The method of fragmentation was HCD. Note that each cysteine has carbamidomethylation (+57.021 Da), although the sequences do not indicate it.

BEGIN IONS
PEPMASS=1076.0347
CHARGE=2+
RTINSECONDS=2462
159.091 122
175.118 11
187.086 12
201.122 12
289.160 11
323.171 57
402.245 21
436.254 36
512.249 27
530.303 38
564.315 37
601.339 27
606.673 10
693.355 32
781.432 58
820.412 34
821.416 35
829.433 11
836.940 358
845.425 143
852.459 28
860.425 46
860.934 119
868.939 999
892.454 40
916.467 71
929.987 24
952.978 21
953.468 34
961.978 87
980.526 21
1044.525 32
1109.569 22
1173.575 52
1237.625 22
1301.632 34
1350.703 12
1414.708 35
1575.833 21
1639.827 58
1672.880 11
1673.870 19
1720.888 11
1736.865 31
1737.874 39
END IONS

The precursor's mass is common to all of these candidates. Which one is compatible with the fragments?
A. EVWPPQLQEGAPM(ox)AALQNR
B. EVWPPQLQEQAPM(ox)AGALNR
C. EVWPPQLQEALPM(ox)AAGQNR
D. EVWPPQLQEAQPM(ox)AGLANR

EVWPPQLQEQAPM(ox)AGALNR, listed as B. Totals of matched b and y ions: 15 for A, 17 for B, 12 for C and 15 for D.

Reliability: very strong
Peak assignments: imm(W) 159.09; y1 175.12; a2 201.12; y2 289.16; internal-PPQ 323.17; y3 402.25; internal-PPQL 436.25; b4 512.25; y5 530.30; internal-PPQLQ 564.32; y6 601.34; internal-PPQLQE 693.36; y8-CH4SO 781.43; y15^2 820.41; y16-CH4SO^2 836.94; y8 845.43; y16-NH3^2 860.43; y16^2 868.94; y9 916.47; y17-H2O^2 952.98; y17-NH3^2 953.47; y17^2 961.98; y10-CH4SO 980.53; y10 1044.53; y11-CH4SO 1109.57; y11 1173.58; y12-CH4SO 1237.63; y12 1301.63; y13-CH4SO 1350.70; y13 1414.71; y15 1639.83; y16-CH4SO 1672.88; y16-CH4SO iso1 1673.87; y16 1736.87; y16 iso1 1737.87